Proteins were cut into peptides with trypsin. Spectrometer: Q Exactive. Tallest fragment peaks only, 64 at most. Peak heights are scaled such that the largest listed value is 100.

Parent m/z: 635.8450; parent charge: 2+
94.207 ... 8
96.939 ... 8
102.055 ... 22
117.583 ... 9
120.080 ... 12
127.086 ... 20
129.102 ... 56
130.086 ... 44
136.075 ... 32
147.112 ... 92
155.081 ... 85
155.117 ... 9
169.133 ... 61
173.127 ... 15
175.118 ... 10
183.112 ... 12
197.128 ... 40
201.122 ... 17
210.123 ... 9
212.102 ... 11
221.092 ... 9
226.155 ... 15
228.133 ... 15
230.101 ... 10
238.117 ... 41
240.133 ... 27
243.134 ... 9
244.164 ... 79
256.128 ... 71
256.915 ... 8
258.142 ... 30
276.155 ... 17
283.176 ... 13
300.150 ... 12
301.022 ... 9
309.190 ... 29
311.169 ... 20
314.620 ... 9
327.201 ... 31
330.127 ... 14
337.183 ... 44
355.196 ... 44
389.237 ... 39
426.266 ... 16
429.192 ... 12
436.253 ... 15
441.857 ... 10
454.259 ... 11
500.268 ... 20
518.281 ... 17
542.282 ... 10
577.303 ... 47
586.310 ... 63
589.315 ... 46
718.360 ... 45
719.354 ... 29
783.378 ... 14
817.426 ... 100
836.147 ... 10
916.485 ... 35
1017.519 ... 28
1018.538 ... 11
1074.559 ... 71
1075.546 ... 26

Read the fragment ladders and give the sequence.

From precursor m/z 635.8450 and charge 2+, the neutral mass comes to 1269.675 Da.

y series, C-terminal end first, starting from the mass of water plus a proton (19.018):
y1 147.112: +128.094 = K
y2 276.155: +129.043 = E
y3 389.237: +113.082 = L/I
y4 518.281: +129.044 = E
y5 589.315: +71.034 = A
y6 718.360: +129.045 = E
y7 817.426: +99.066 = V
y8 916.485: +99.059 = V
y10 1074.559: +158.074 = a gap, perhaps A + S, or G + T
Subtract the last y ion from the whole peptide (MH+): 196.12 = a gap, perhaps P + V

b series | from N-terminus | start H+ (1.007):
b2 197.128: +196.121 = a gap, perhaps P + V
b4 355.196: +158.068 = a gap, perhaps A + S, or G + T
b5 454.259: +99.063 = V

From these steps alone: [196.121][158.068]VVEAELEK. Leu and Ile weigh the same, so both are written L.

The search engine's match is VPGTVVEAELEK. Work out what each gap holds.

196.121 = VP (calculated 196.121)
158.068 = GT (calculated 158.069)
The whole peptide comes to 1269.682 Da, against 1269.675 measured.

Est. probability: 99%
Peak assignments: 102.055: immonium E | 127.086: internal PG-CO | 129.102: y1-H2O | 130.086: y1-NH3 | 147.112: y1 | 155.081: internal PG | 169.133: a2 | 173.127: internal TV-CO | 183.112: internal TV-H2O | 197.128: b2 | 201.122: internal TV | 226.155: a3 | 238.117: internal PGT-H2O | 243.134: internal EL | 256.128: internal PGT | 258.142: y2-H2O | 276.155: y2 | 327.201: a4 | 330.127: internal EAE | 337.183: b4-H2O | 355.196: b4 | 389.237: y3 | 426.266: a5 | 429.192: internal VEAE | 436.253: b5-H2O | 454.259: b5 | 500.268: y4-H2O | 518.281: y4 | 577.303: y11-H2O²⁺ | 586.310: y11²⁺ | 589.315: y5 | 718.360: y6 | 817.426: y7 | 916.485: y8 | 1074.559: y10